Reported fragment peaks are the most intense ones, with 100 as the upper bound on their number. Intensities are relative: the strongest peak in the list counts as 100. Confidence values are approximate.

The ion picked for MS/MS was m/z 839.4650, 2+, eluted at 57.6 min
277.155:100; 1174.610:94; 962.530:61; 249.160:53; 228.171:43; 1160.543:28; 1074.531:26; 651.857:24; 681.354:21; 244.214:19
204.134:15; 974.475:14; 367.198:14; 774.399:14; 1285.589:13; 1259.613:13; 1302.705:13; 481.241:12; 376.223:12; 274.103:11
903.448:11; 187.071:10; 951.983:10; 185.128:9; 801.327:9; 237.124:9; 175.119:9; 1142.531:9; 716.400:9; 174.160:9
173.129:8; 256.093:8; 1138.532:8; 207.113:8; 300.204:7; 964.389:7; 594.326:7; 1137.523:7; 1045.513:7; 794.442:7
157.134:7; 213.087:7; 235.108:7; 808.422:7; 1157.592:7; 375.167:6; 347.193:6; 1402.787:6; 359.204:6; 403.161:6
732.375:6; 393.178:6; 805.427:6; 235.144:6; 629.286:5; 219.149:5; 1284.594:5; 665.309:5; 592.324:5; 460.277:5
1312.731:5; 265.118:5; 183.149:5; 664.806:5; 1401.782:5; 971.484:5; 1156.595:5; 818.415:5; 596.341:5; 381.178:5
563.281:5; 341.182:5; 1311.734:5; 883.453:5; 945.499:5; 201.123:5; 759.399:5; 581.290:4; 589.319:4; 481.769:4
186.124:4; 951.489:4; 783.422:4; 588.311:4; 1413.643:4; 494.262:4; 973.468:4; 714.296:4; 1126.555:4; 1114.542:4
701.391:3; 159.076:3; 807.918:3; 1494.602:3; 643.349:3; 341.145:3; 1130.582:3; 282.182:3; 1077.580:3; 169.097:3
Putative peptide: IYVKPDPALSLNYGK (confident)
Mods: none
Molecular formula: C79H124N18O22
Calculated monoisotopic mass: 1676.9138 Da
Source protein: Aminopeptidase (EHI_008380, C4M0L4)
Organism: Entamoeba histolytica
Precursor neutral mass: 1676.915 Da
Fragment annotation: 157.134 (AL-CO internal), 169.097 (PA internal), 173.129 (LS-CO internal), 185.128 (AL internal), 186.124 (y2-H2O), 201.123 (LS internal), 204.134 (y2), 213.087 (PD internal), 228.171 (VK internal), 249.160 (a2), 277.155 (b2), 282.182 (PAL internal), 341.182 (KPD internal), 367.198 (y3), 376.223 (b3), 381.178 (PDPA internal), 481.241 (y4), 481.769 (y9^2), 494.262 (PDPAL internal), 581.290 (PDPALS internal), 594.326 (y5), 596.341 (PALSLN internal), 643.349 (y12-NH3^2), 651.857 (y12^2), 681.354 (y6), 701.391 (y13^2), 716.400 (b6), 794.442 (y7), 945.499 (y9-NH3), 962.530 (y9), 1156.595 (y11-H2O), 1157.592 (y11-NH3), 1174.610 (y11), 1302.705 (y12), 1311.734 (b12), 1312.731 (b12 isotope), 1401.782 (y13), 1402.787 (y13 isotope)

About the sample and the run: Source organism: Entamoeba histolytica HM-1:IMSS. Digestion of the proteins employed trypsin. Acquisition instrument: Orbitrap Fusion Lumos.